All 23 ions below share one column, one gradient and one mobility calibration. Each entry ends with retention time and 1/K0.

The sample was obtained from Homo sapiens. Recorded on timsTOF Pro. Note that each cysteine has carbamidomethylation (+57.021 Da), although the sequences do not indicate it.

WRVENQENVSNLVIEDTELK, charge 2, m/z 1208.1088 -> 1/K0 1.284, RT 67.4 min
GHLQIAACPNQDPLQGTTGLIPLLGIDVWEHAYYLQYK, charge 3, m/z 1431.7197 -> 1/K0 1.302, RT 105.9 min
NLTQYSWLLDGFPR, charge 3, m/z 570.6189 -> 1/K0 0.825, RT 93.2 min
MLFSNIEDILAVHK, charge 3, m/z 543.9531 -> 1/K0 0.837, RT 86.8 min
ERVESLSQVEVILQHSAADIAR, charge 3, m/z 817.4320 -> 1/K0 1.025, RT 78.7 min
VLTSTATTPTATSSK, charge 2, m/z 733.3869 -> 1/K0 1.036, RT 28.0 min
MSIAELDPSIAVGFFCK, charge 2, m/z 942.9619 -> 1/K0 1.149, RT 99.8 min
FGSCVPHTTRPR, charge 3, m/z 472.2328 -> 1/K0 0.795, RT 20.8 min
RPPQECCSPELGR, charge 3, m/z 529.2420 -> 1/K0 0.783, RT 23.6 min
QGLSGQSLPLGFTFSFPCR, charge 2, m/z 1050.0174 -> 1/K0 1.201, RT 94.6 min
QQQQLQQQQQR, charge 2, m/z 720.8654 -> 1/K0 0.966, RT 11.1 min
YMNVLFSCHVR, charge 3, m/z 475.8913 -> 1/K0 0.811, RT 50.3 min
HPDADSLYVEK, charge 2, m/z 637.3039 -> 1/K0 0.934, RT 30.1 min
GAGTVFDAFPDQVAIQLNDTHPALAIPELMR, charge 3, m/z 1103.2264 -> 1/K0 1.129, RT 103.1 min
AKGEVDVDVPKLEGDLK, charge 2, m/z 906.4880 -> 1/K0 1.147, RT 49.9 min
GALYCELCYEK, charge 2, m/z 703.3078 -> 1/K0 1.013, RT 49.5 min
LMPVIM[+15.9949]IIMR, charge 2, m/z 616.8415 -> 1/K0 0.935, RT 86.6 min
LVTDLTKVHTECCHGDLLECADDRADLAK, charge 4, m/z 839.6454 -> 1/K0 1.045, RT 53.3 min
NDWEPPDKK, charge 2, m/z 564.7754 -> 1/K0 0.865, RT 21.1 min
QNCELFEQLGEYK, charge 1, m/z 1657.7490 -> 1/K0 1.149, RT 63.7 min
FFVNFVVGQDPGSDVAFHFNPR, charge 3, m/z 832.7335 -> 1/K0 0.927, RT 89.7 min
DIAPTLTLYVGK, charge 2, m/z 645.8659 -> 1/K0 0.975, RT 71.9 min
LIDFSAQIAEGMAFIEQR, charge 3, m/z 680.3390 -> 1/K0 0.945, RT 104.9 min